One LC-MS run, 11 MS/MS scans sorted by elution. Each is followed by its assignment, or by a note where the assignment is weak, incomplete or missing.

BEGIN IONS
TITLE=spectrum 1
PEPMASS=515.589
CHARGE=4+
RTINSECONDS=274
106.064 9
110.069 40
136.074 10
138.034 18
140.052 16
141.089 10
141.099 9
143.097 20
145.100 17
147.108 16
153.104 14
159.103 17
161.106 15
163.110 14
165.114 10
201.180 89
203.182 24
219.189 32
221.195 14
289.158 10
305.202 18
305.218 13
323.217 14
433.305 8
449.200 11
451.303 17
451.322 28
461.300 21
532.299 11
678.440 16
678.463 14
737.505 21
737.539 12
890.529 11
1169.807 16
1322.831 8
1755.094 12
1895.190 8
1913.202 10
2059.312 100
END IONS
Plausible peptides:
1. [+304.2054]-K[+304.2054]K[+304.2054]PN[+0.9840]NIK[+304.2054] | medium, 70%
2. [+304.2054]-K[+304.2054]K[+304.2054]PNNIK[+304.2054] via the M+1 peak | very low, 20%
Either deamidation, or the instrument picked a heavier isotope.
Matched peaks, assuming the first: y1 (451.322), y3 (678.440), y5 (890.529), y6 (1322.831), b1 (737.505), b2 (1169.807), b4^3+ (461.300), y1-H2O (433.305), p (2059.312)

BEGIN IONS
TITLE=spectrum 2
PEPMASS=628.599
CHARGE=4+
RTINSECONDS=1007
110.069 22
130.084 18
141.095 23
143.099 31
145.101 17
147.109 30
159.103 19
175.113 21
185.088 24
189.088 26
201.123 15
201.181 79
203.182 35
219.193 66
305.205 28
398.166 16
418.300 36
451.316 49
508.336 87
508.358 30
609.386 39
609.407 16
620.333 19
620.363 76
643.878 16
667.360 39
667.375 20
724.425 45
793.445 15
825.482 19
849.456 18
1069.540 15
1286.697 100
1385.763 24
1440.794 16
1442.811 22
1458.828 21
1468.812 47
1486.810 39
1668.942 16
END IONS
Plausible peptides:
1. [+304.2054]-ISDIRPGQDVTVTTN[+0.9840]TGK[+304.2054] | medium, 65%
2. [+304.2054]-ISDIRPGQDVTVTTNTGK[+304.2054] via the M+1 peak | very low, 30%
Either deamidation, or the instrument picked a heavier isotope.
Matched peaks, assuming the first: y1 (451.316), y2 (508.336), y3 (609.386), b1 (418.300), b9 (1286.697), b10 (1385.763), b11 (1486.810), b12^2+ (793.445), b11-H2O (1468.812), a11 (1458.828), int(VT) (201.123), int(PGQD) (398.166)

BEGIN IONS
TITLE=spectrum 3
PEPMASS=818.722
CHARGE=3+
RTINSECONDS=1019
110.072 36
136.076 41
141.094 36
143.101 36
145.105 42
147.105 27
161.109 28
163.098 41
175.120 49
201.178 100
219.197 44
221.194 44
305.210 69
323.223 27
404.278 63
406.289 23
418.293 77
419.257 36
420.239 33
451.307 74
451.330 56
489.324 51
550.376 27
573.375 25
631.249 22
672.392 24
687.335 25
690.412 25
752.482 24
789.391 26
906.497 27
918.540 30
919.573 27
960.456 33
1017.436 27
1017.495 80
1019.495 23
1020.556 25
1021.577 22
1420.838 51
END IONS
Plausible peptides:
1. [+304.2054]-LAGGSTGGN[+0.9840]SSGSVGGGGGPTN[+0.9840]MLR | very low, 35%
2. [+304.2054]-LAGGSTGGNSSGSVGGGGGPTN[+0.9840]MLR via the M+1 peak | very low, 35%
Either deamidation, or the instrument picked a heavier isotope.
Matched peaks, assuming the first: y1 (175.120), y7 (789.391), y10 (960.456), y11 (1017.495), b1 (418.293), b2 (489.324), b5 (690.412), b5-H2O (672.392), tag ion (305.210)

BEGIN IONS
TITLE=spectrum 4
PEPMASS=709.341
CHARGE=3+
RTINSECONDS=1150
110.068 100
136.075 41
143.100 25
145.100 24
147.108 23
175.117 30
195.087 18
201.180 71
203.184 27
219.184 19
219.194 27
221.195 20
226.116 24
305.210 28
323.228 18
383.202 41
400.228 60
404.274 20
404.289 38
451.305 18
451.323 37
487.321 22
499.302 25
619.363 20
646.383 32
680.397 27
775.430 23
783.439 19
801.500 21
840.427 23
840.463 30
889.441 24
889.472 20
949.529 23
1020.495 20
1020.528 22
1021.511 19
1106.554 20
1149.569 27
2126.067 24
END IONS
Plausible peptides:
1. [+304.2054]-VTYN[+0.9840]GHEMNEFVPQR | fairly high, 95%
Matched peaks: y1 (175.117), y3 (400.228), y4 (499.302), y7 (889.441), y8 (1020.495), b1 (404.274), b5 (840.427), b7 (1106.554), y3-NH3 (383.202), b2-H2O (487.321), Imm-H (110.068), Imm-Y (136.075), tag ion (305.210)

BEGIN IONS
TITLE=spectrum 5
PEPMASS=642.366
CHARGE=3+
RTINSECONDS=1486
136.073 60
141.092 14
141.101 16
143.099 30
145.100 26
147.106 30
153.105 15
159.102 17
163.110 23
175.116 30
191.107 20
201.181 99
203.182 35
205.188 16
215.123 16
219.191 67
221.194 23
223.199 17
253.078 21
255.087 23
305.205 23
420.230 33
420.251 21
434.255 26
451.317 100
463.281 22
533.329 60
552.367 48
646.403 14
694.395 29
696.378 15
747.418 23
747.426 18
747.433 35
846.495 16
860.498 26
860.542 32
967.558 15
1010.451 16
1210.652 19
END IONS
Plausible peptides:
1. [+304.2054]-TGVQGLIEN[+0.9840]GVTK[+304.2054] | low, 45%
2. [+304.2054]-TGVQGLIENGVTK[+304.2054] via the M+1 peak | very low, 5%
Either deamidation, or the instrument picked a heavier isotope.
Matched peaks, assuming the first: y1 (451.317), y2 (552.367), b2 (463.281), b5 (747.433), b6 (860.498)

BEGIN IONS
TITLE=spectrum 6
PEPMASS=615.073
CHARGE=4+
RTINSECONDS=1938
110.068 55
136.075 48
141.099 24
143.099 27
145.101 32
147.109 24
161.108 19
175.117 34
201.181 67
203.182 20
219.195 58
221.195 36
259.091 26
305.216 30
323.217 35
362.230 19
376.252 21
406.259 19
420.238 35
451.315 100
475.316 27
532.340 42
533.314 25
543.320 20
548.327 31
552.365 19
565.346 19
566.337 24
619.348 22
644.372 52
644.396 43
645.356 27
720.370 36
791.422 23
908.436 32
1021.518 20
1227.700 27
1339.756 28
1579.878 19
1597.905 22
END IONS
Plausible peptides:
1. [+304.2054]-N[+0.9840]EDGVSLSALNLMNQDK[+304.2054] | low, 45%
2. [+304.2054]-NEDGVSLSALNLMNQDK[+304.2054] via the M+1 peak | very low, 5%
Either deamidation, or the instrument picked a heavier isotope.
Matched peaks, assuming the first: y1 (451.315), y2 (566.337), b1 (420.238), y2-H2O (548.327), y4-NH3 (791.422)

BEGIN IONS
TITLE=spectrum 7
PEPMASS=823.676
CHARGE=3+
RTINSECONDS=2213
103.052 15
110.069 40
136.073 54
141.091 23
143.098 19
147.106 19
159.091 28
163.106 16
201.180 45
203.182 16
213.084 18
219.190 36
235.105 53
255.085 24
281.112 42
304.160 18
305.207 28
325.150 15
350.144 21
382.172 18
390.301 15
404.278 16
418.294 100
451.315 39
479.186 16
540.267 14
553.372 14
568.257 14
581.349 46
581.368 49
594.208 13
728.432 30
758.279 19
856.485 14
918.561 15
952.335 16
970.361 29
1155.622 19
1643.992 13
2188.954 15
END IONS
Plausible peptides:
1. [+304.2054]-LYFQTM[+15.9949]DPDHEDNFDFD | low, 60%
Matched peaks: y2 (281.112), b1 (418.294), b2 (581.368), b3 (728.432), b4 (856.485), b15 (2188.954), a1 (390.301), a2 (553.372), int(PDH) (350.144), int(PDHE) (479.186), Imm-H (110.069), Imm-Y (136.073)

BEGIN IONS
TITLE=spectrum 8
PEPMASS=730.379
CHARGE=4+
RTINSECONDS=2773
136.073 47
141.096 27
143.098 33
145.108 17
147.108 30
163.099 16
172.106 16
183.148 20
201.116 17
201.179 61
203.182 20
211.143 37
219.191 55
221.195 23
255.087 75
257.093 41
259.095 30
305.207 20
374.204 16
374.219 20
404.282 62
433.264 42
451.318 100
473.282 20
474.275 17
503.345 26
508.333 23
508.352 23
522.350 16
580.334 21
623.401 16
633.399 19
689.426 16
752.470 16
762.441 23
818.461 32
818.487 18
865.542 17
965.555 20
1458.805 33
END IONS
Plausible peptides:
1. [+304.2054]-VVEGEFTDSQIVVMLGEN[+0.9840]GTGK[+304.2054] | low, 40%
2. [+304.2054]-VVEGEFTDSQIVVMLGENGTGK[+304.2054] via the M+1 peak | very low, 20%
3. [+304.2054]-VVEGEFTDSQ[+0.9840]IVVMLGENGTGK[+304.2054] | very low, 5%
Matched peaks, assuming the first: y1 (451.318), y2 (508.333), b1 (404.282), b2 (503.345), b4 (689.426), b5 (818.461)

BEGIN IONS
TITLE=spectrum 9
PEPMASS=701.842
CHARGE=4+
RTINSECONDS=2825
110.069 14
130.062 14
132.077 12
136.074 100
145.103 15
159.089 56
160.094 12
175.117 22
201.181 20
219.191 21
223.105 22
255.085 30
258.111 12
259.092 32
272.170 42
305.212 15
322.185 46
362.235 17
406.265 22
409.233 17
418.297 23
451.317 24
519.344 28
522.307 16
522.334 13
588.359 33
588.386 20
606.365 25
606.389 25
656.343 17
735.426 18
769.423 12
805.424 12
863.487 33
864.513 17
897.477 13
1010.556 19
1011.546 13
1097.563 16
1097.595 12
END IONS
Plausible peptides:
1. [+304.2054]-TLSYQEAWEMSYFGANVLHPR via the M+1 peak | fairly high, 95%
Matched peaks: y1 (175.117), y2 (272.170), y3 (409.233), y4 (522.307), y6 (735.426), y8 (863.487), y9 (1010.556), b1 (406.265), b2 (519.344), b3 (606.365), b7 (1097.563), b3-H2O (588.359), Imm-H (110.069), Imm-Y (136.074), tag ion (305.212)

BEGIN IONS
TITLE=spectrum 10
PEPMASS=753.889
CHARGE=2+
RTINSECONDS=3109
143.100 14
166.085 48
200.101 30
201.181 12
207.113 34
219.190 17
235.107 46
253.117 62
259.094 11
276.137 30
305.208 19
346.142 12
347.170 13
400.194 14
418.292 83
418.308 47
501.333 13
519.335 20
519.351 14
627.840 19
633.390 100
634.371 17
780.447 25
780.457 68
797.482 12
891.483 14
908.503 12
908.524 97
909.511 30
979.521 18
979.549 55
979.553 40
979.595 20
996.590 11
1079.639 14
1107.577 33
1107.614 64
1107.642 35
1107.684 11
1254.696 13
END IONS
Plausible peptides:
1. [+304.2054]-LTNFQAQFSF | high, 99%
Matched peaks: y1 (166.085), y2 (253.117), y3 (400.194), b1 (418.292), b2 (519.351), b3 (633.390), b4 (780.457), b5 (908.524), b6 (979.553), b7 (1107.614), b8 (1254.696), y2-H2O (235.107), b2-H2O (501.333), b5-NH3 (891.483), int(FQ) (276.137), int(FQA) (347.170)

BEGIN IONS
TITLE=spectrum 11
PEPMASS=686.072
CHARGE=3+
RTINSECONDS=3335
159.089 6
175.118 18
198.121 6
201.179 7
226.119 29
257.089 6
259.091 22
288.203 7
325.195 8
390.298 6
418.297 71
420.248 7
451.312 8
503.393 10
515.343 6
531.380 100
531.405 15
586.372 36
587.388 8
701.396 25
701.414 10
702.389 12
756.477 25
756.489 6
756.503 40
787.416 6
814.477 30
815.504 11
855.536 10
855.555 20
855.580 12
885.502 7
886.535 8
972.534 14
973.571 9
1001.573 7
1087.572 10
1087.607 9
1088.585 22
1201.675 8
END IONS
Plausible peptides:
1. [+304.2054]-LLPQVLDSALDAQVLR via the M+1 peak | high, 99%
Matched peaks: y1 (175.118), y2 (288.203), y5 (586.372), y6 (701.396), y7 (814.477), y8 (885.502), y9 (972.534), y10 (1087.572), b1 (418.297), b2 (531.380), b4 (756.489), b5 (855.555), a1 (390.298), a2 (503.393), int(PQ) (226.119)

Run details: The sample was sourced from Arachis hypogaea. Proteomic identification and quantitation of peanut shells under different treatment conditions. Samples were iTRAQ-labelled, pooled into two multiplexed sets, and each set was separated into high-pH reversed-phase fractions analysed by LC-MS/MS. Protease: trypsin. Instrument of acquisition: TripleTOF 5600.